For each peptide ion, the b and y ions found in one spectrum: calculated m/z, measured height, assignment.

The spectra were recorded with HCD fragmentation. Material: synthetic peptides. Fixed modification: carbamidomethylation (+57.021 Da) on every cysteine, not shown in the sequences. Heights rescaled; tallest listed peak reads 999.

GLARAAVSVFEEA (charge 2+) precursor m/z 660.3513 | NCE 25
[171.113,36] [b2]
[219.098,339] [y2]
[242.150,18] [b3]
[348.140,178] [y3]
[413.251,54] [b9 2+]
[469.288,36] [b5]
[486.785,214] [b10 2+]
[495.209,250] [y4]
[540.325,36] [b6]
[551.306,518] [b11 2+]
[639.394,410] [b7]
[681.309,54] [y6]
[726.426,161] [b8]
[825.494,999] [b9]
[972.562,624] [b10]
[1101.605,642] [b11]

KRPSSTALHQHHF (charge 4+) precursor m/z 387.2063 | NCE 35
[166.086,689] [y1]
[303.145,999] [y2]
[326.854,50] [b9 3+]
[353.164,350] [y5 2+]
[364.706,160] [b7 2+]
[409.706,180] [y6 2+]
[421.207,100] [y11 3+]
[440.204,260] [y3]
[445.225,220] [y7 2+]
[473.241,230] [y12 3+]
[489.778,290] [b9 2+]
[495.749,120] [y8 2+]
[539.265,210] [y9 2+]
[553.807,150] [b10 2+]
[568.263,180] [y4]
[582.781,170] [y10 2+]
[622.336,210] [b11 2+]
[705.322,250] [y5]
[728.405,160] [b7]
[818.406,70] [y6]
[889.443,70] [y7]
[978.548,110] [b9]
[1106.607,60] [b10]

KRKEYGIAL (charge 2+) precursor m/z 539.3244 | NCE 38
[132.102,724] [y1]
[203.139,724] [y2]
[285.203,75] [b2]
[353.206,100] [b5 2+]
[373.245,50] [y4]
[381.716,350] [b6 2+]
[413.298,75] [b3]
[438.259,849] [b7 2+]
[473.777,450] [b8 2+]
[542.341,225] [b4]
[705.404,250] [b5]
[762.426,999] [b6]
[875.510,475] [b7]
[946.547,175] [b8]
[949.547,25] [y8]

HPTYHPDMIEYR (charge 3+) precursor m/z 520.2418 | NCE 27
[175.119,40] [y1]
[235.119,180] [b2]
[318.648,90] [b5 2+]
[338.182,280] [y2]
[424.688,170] [b7 2+]
[462.218,839] [y7 2+]
[467.225,110] [y3]
[490.208,80] [b8 2+]
[499.230,190] [b4]
[530.748,90] [y8 2+]
[546.750,40] [b9 2+]
[580.309,100] [y4]
[611.271,80] [b10 2+]
[612.279,40] [y9 2+]
[636.289,240] [b5]
[662.803,90] [y10 2+]
[711.330,999] [y11 2+]
[826.376,140] [y6]
[923.429,270] [y7]
[1060.488,30] [y8]

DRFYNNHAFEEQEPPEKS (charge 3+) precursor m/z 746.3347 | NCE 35
[106.050,10] [y1]
[234.145,290] [y2]
[272.135,50] [b2]
[363.187,30] [y3]
[405.680,20] [b6 2+]
[419.204,20] [b3]
[474.210,569] [b7 2+]
[509.728,470] [b8 2+]
[557.293,999] [y5]
[582.267,60] [b4]
[583.262,210] [b9 2+]
[647.784,320] [b10 2+]
[686.336,30] [y6]
[696.310,140] [b5]
[712.305,360] [b11 2+]
[776.334,250] [b12 2+]
[810.353,549] [b6]
[814.394,10] [y7]
[840.856,230] [b13 2+]
[889.382,30] [b14 2+]
[943.437,30] [y8]
[947.412,100] [b7]
[1018.449,80] [b8]
[1072.479,30] [y9]
[1165.517,30] [b9]
[1219.548,50] [y10]
[1290.585,20] [y11]
[1294.560,20] [b10]
[1423.603,10] [b11]

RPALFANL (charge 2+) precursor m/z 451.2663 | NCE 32
[132.102,200] [y1]
[246.145,110] [y2]
[293.179,40] [b5 2+]
[325.198,90] [b3]
[328.698,40] [b6 2+]
[438.282,669] [b4]
[585.351,999] [b5]
[656.388,549] [b6]
[770.431,480] [b7]

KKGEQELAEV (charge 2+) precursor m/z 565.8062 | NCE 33
[118.086,967] [y1]
[247.129,419] [y2]
[257.197,258] [b2]
[318.166,193] [y3]
[350.685,193] [b6 2+]
[407.227,451] [b7 2+]
[442.745,580] [b8 2+]
[443.261,322] [b4]
[507.267,902] [b9 2+]
[571.320,161] [b5]
[700.362,419] [b6]
[813.446,612] [b7]
[884.484,999] [b8]
[1002.510,32] [y9]
[1013.526,451] [b9]

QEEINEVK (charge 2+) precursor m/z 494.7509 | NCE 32
[147.113,659] [y1]
[246.181,729] [y2]
[258.108,140] [b2]
[375.224,150] [y3]
[489.267,999] [y4]
[500.235,80] [b4]
[602.351,619] [y5]
[614.278,60] [b5]
[731.393,599] [y6]
[860.436,230] [y7]

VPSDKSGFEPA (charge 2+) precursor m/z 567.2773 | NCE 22
[187.108,689] [y2]
[197.128,100] [b2]
[284.160,10] [b3]
[316.150,20] [y3]
[399.187,10] [b4]
[474.227,50] [b9 2+]
[517.743,999] [y10 2+]
[522.753,110] [b10 2+]
[527.282,20] [b5]
[818.404,30] [b8]
[850.394,10] [y8]
[937.426,120] [y9]
[947.447,370] [b9]
[1034.479,50] [y10]